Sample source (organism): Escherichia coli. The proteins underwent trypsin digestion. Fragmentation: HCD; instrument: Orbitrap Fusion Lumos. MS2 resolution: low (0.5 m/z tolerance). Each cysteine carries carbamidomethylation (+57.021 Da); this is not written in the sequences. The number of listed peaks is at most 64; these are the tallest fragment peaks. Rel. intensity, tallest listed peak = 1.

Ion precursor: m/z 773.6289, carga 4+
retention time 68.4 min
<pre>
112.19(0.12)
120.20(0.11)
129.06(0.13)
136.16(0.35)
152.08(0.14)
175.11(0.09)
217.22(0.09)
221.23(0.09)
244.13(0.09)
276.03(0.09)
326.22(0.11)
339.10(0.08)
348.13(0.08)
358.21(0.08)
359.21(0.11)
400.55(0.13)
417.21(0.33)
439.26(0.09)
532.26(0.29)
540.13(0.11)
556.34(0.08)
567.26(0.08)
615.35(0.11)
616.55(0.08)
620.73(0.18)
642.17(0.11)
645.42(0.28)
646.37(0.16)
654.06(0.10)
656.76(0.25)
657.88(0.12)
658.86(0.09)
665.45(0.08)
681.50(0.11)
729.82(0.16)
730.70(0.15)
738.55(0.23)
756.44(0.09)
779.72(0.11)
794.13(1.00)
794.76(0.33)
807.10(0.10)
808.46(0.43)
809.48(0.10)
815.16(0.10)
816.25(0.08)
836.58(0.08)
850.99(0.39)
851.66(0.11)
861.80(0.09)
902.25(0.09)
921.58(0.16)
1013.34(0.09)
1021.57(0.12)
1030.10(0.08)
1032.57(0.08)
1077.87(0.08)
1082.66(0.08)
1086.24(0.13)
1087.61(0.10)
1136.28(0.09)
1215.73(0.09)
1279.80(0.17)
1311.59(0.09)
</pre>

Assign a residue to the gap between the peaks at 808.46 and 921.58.
A difference of 113.12 is observed; it matches leucine or isoleucine (L/I), residue mass 113.08.

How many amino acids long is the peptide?
Its length is 26 residues.

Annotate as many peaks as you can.
y1 +R (175.11); y4 +GNA (417.21); y5 +D (532.26); y6 +L (645.42); y7 +Y (808.46); y8 +L (921.58); y11 +NDE (1279.80); b3 +FPL (358.21); b11 (1311.59); b12^2 +F (729.82); b13^2 +Q (794.13); b17^2 (1021.57); b18^2 +E (1086.24); y9-H2O (1032.57); a2 (217.22); imm(F) (120.20); imm(Y) (136.16); y7 isotope (809.48)

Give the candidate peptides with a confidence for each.
* FPLHEMRDDVAFQIINDELYLDGNAR (0.99)

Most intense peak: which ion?
That's b13^2 at m/z 794.13, in other words the first 13 residues (FPLHEMRDDVAFQ), charge 2+.

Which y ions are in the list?
y1, y4, y5, y6, y7, y8 and y11.

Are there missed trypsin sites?
Total missed: 1 (after R7).